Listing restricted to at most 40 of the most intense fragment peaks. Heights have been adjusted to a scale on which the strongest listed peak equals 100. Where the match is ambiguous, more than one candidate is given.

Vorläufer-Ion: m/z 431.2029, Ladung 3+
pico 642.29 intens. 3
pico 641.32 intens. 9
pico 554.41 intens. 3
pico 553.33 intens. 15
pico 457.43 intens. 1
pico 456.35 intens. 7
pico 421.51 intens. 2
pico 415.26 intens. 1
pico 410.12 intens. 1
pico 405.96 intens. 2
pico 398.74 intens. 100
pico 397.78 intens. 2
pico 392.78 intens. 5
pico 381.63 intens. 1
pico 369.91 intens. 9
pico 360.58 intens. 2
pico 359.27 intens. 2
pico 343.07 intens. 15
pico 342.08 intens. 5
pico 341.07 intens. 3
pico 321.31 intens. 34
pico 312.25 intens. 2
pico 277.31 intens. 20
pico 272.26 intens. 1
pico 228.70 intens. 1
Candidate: HRDYS[+79.9663]PPLAR
How sure: near certain
Mods: phosphorylation on S5; Calculated monoisotopic mass: 1290.5870 Da; Precursor mass error: -0.1 ppm; Cleavages seen: 2 of 9; Stretches of unproven order: H1-S5, P7-R10
Ions assigned: [(277.31, "y5^2+"), (321.31, "b5-H3PO4^2+"), (369.91, "b6-H3PO4^2+"), (398.74, "precursor-H3PO4^3+"), (456.35, "y4"), (457.43, "y4 iso1"), (553.33, "y5"), (641.32, "b5-H3PO4"), (642.29, "b5-H3PO4 iso1")]

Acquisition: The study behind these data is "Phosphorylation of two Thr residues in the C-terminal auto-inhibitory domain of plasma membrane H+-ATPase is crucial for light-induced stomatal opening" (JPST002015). Source organism: Arabidopsis thaliana. Experimental condition: material: guard cell protoplasts; extract: phosphopeptides (HAMMOC enrichment). The proteins were cleaved with trypsin. Acquired on LTQ Orbitrap. Fragment masses are of low resolution, good to about 0.5 m/z.